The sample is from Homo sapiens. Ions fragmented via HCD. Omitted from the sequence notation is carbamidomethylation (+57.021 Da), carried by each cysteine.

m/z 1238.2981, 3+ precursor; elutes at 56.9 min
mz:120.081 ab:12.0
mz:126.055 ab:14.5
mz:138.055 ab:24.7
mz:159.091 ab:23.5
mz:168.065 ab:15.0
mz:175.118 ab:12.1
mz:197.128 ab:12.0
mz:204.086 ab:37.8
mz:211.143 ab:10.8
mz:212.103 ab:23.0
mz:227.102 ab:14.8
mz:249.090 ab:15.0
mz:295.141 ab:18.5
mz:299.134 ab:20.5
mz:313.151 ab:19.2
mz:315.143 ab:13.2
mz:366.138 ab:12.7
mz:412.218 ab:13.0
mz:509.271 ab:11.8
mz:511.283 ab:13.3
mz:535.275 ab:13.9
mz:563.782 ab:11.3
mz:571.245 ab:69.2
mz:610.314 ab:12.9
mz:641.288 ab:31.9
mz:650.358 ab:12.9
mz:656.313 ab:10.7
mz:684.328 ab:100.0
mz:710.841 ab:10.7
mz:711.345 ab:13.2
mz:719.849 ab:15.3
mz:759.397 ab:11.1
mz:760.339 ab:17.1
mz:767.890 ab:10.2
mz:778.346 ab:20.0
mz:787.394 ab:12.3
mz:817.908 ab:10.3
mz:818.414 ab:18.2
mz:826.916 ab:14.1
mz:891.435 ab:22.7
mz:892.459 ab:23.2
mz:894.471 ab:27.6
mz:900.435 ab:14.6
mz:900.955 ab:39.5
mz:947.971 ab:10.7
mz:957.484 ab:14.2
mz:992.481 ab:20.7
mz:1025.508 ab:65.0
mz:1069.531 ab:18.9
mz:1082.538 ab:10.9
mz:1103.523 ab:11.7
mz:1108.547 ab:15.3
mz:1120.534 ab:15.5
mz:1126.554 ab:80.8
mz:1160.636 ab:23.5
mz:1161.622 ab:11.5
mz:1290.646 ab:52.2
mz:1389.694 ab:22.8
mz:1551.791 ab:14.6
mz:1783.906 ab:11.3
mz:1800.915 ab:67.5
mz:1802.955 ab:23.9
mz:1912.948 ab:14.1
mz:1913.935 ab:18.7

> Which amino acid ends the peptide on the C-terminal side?
Phenylalanine (F).

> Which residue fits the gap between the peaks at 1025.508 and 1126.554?
For a gap of 101.046, the match is threonine (T), with residue mass 101.048.

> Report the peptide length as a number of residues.
A total of 33 residues.

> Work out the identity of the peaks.
641.288 -> y5, 778.346 -> y6, 891.435 -> y7, 992.481 -> y8, 1120.534 -> y9, 1290.646 -> y11, 1389.694 -> y12, 1800.915 -> y16, 900.955 -> y16++, 571.245 -> b5, 684.328 -> b6, 894.471 -> b8, 1025.508 -> b9, 1126.554 -> b10, 563.782 -> b10++, 719.849 -> b13++, 1551.791 -> b14, 826.916 -> b15++, 900.435 -> b16++, 1912.948 -> b17, 760.339 -> y6-H2O, 1103.523 -> y9-NH3, 1783.906 -> y16-NH3, 892.459 -> y16-NH3++, 1108.547 -> b10-H2O, 710.841 -> b13-H2O++, 711.345 -> b13-NH3++, 767.890 -> b14-NH3++, 817.908 -> b15-H2O++, 818.414 -> b15-NH3++, 947.971 -> b17-H2O++, 211.143 -> internal-IP, 212.103 -> internal-PN, 249.090 -> internal-TM[Oxidation], 295.141 -> internal-TPN-H2O, 299.134 -> internal-PNS, 313.151 -> internal-TPN, 412.218 -> internal-IPNS, 511.283 -> internal-PNSLV, 120.081 -> imm. F

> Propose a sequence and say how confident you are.
RSPDDIPLMTPNTITM[Oxidation]IPNSLVGLQTLHPYNTF (confidence 0.99)

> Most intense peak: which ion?
That's b6 at m/z 684.328, in other words the first 6 residues (RSPDDI), charge 1+.

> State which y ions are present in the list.
y5, y6, y7, y8, y9, y11, y12 and y16.

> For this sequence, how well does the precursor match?
The calculated m/z comes out at 1238.2953, for an error of +2.3 ppm.